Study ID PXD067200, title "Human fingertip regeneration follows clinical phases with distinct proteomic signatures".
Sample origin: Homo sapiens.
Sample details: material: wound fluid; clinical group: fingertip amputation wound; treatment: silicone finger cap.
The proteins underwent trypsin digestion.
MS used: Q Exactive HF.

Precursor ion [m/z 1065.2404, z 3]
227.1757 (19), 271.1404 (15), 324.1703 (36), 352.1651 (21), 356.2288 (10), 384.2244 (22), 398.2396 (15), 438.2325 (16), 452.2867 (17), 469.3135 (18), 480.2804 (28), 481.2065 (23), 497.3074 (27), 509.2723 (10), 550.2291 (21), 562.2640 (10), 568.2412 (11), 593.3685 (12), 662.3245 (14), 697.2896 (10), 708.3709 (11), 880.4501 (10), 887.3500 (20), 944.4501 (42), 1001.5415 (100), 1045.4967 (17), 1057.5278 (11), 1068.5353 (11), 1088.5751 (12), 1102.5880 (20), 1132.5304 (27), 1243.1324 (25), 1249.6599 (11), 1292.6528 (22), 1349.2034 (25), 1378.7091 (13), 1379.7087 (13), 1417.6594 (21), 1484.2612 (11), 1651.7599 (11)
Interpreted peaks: 438.2325 [y(3)]; 509.2723 [y(4)]; 708.3709 [y(6)]; 1001.5415 [y(9)]; 1102.5880 [y(10)]; 1249.6599 [y(11)]; 1378.7091 [y(12)]; 1243.1324 [y(21)(2+)]; 1292.6528 [y(22)(2+)]; 1349.2034 [y(23)(2+)]; 1484.2612 [y(26)(2+)]; 227.1757 [b(2)]; 398.2396 [b(4)]; 497.3074 [b(5)]; 480.2804 [b(5)-NH3]; 593.3685 [b(6)-NH3]; 1088.5751 [b(19)-NH3(2+)]; 469.3135 [a(5)]; 271.1404 [internal-GNV]; 384.2244 [internal-LGNV]; 1379.7087 [y(12) 13C]
Proposed peptides:
1. LLGNVLVC(+57.02)VLAH(+57.02)HFGKEFTPPVQAAYQK (0.10)
2. LLGNVLVC(+57.02)VLAHH(+57.02)FGKEFTPPVQAAYQK (0.10)
3. LLGNVLVC(+57.02)VLAHHFGK(+57.02)EFTPPVQAAYQK (0.10)
4. something else (0.70)
Measured neutral mass: 3192.699 Da